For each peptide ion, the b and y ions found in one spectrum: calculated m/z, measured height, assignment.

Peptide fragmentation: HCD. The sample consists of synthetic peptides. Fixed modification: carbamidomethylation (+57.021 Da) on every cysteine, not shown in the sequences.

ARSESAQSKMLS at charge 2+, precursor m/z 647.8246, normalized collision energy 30
219.134 <7> "y2"
228.146 <2> "b2"
350.174 <5> "y3"
365.678 <3> "b7^2+"
409.194 <3> "b8^2+"
444.220 <5> "b4"
473.241 <15> "b9^2+"
478.269 <5> "y4"
531.252 <3> "b5"
538.761 <100> "b10^2+"
565.301 <5> "y5"
595.303 <90> "b11^2+"
602.289 <14> "b6"
730.348 <46> "b7"
817.380 <37> "b8"
945.475 <36> "b9"
1076.515 <7> "b10"

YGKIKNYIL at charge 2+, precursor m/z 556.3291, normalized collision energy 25
132.102 <12> "y1"
221.092 <3> "b2"
245.186 <8> "y2"
349.187 <5> "b3"
434.240 <16> "b7^2+"
446.287 <8> "y7^2+"
462.271 <7> "b4"
474.797 <9> "y8^2+"
490.782 <100> "b8^2+"
590.366 <3> "b5"
650.387 <5> "y5"
704.409 <4> "b6"
763.471 <11> "y6"
867.472 <19> "b7"
980.556 <11> "b8"

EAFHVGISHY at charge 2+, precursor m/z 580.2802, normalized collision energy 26
182.081 <16> "y1"
201.087 <18> "b2"
319.140 <30> "y2"
348.155 <4> "b3"
406.172 <28> "y3"
406.706 <60> "y7^2+"
480.240 <51> "y8^2+"
485.214 <41> "b4"
489.743 <57> "b9^2+"
515.759 <20> "y9^2+"
519.256 <7> "y4"
576.278 <100> "y5"
584.283 <39> "b5"
641.304 <11> "b6"
675.346 <65> "y6"
754.388 <15> "b7"
812.405 <37> "y7"
841.420 <27> "b8"
959.473 <15> "y8"
978.479 <10> "b9"

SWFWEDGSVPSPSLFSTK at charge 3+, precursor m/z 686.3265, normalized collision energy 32
147.113 <26> "y1"
248.160 <7> "y2"
274.119 <100> "b2"
298.176 <5> "y5^2+"
335.193 <7> "y3"
390.219 <4> "y7^2+"
421.187 <19> "b3"
482.261 <17> "y4"
595.345 <5> "y5"
682.377 <10> "y6"
736.309 <4> "b5"
779.430 <11> "y7"
963.515 <40> "y9"
1206.636 <4> "y12"
1321.663 <5> "y13"
1450.706 <5> "y14"

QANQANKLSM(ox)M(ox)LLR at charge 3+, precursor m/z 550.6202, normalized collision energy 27
175.119 <15> "y1"
200.103 <18> "b2"
274.665 <1> "y4^2+"
288.203 <10> "y2"
314.146 <26> "b3"
348.183 <7> "y5^2+"
391.699 <13> "y6^2+"
401.287 <9> "y3"
448.241 <8> "y7^2+"
512.288 <25> "y8^2+"
548.323 <19> "y4"
569.310 <56> "y9^2+"
604.828 <100> "y10^2+"
668.857 <27> "y11^2+"
695.358 <13> "y5"
725.879 <71> "y12^2+"
738.371 <8> "b13^2+"
755.379 <2> "b7"
761.397 <24> "y13^2+"
782.390 <34> "y6"
895.474 <13> "y7"

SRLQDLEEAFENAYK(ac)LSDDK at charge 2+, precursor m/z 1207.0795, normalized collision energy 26
147.113 <12> "y1"
262.140 <100> "y2"
377.167 <21> "y3"
464.199 <96> "y4"
485.283 <10> "b4"
577.283 <83> "y5"
600.310 <92> "b5"
713.394 <8> "b6"
747.388 <57> "y6"
752.357 <10> "b13^2+"
842.437 <38> "b7"
910.452 <38> "y7"
971.479 <36> "b8"
981.489 <18> "y8"
1042.516 <32> "b9"
1076.513 <10> "b18^2+"
1095.532 <23> "y9"
1134.027 <17> "b19^2+"
1189.585 <67> "b10"
1224.574 <9> "y10"
1318.627 <39> "b11"
1371.643 <11> "y11"
1432.670 <23> "b12"
1442.680 <8> "y12"
1503.707 <26> "b13"
1666.771 <32> "b14"
1836.876 <18> "b15"

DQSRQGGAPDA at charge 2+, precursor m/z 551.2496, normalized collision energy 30
205.082 <3> "y2"
244.093 <7> "b2"
302.135 <86> "y3"
365.167 <1> "b7^2+"
373.172 <3> "y4"
400.686 <2> "b8^2+"
449.212 <3> "b9^2+"
487.226 <5> "b4"
506.726 <3> "b10^2+"
615.284 <4> "b5"
672.306 <3> "b6"
729.327 <8> "b7"
771.374 <2> "y8"
800.365 <100> "b8"
858.406 <14> "y9"
1012.444 <3> "b10"

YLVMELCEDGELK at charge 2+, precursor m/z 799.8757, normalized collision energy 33
147.113 <10> "y1"
260.197 <13> "y2"
277.155 <100> "b2"
376.223 <19> "b3"
389.239 <3> "y3"
425.684 <1> "y7^2+"
446.261 <34> "y4"
561.288 <31> "y5"
612.268 <1> "y10^2+"
636.306 <2> "b5"
690.330 <11> "y6"
850.361 <30> "y7"
963.445 <26> "y8"
1092.488 <23> "y9"
1223.528 <34> "y10"
1322.597 <21> "y11"
1435.681 <2> "y12"